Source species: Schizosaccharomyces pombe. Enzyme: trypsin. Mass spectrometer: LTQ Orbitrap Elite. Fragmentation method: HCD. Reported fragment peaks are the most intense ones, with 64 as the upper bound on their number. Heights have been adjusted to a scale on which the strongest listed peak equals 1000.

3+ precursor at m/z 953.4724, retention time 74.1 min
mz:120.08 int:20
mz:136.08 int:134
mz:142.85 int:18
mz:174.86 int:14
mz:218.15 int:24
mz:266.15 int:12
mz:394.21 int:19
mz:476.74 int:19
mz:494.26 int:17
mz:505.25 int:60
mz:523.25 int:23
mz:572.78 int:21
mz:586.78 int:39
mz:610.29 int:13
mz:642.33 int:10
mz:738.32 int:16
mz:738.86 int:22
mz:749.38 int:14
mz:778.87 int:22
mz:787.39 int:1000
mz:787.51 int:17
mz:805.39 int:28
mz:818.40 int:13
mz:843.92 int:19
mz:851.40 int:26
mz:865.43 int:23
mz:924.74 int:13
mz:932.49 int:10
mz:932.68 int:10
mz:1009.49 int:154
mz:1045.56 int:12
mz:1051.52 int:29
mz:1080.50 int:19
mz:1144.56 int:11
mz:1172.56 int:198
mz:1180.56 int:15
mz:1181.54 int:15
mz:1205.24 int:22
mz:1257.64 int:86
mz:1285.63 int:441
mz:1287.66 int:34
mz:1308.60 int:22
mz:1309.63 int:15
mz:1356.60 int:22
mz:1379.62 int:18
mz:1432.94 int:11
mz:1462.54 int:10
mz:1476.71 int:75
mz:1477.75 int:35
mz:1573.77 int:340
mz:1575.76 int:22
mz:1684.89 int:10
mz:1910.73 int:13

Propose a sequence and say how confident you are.
RLDAWYFGYIPPAQESLLEDFEAK (secure)

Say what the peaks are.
[(218.15, "y2"), (494.26, "y4"), (738.32, "y6"), (851.40, "y7"), (1051.52, "y9"), (1180.56, "y10"), (1476.71, "y13"), (738.86, "y13²⁺"), (1573.77, "y14"), (787.39, "y14²⁺"), (843.92, "y15²⁺"), (642.33, "b5"), (805.39, "b6"), (476.74, "b7²⁺"), (1009.49, "b8"), (505.25, "b8²⁺"), (1172.56, "b9"), (586.78, "b9²⁺"), (1285.63, "b10"), (778.87, "y14-NH3²⁺"), (1257.64, "a10"), (266.15, "int. PPA"), (394.21, "int. PPAQ"), (523.25, "int. PPAQE"), (610.29, "int. PPAQES"), (120.08, "imm. F"), (136.08, "imm. Y")]